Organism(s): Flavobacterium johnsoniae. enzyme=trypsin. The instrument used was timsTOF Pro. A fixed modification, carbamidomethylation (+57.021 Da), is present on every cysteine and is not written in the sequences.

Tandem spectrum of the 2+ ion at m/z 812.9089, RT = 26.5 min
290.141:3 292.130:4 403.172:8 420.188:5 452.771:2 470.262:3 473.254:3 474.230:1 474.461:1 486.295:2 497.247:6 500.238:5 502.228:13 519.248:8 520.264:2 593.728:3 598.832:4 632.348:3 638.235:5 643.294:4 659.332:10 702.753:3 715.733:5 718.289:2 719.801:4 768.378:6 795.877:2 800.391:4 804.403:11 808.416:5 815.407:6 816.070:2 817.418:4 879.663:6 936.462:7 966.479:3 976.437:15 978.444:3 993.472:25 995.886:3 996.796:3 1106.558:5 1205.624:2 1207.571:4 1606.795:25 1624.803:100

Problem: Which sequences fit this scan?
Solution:
1) QYQVIGQFDQKDR, confident, 99%

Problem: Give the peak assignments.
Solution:
| m/z | ion |
|---|---|
| 1624.803 | prec+ |
| 993.472 | y8+ |
| 976.437 | y8-NH3+ |
| 502.228 | b4-NH3+ |
| 804.403 | prec-NH3++ |
| 659.332 | b11-H2O++ |
| 519.248 | b4+ |
| 936.462 | y7+ |
| 497.247 | y8++ |
| 1106.558 | y9+ |
| 420.188 | b3+ |
| 800.391 | b7-NH3+ |
| 1207.571 | b10+ |
| 292.130 | b2+ |
| 817.418 | b7+ |
| 290.141 | y2+ |
| 632.348 | b5+ |
| 1205.624 | y10+ |

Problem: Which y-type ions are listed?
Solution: y2, y7, y8, y9 and y10.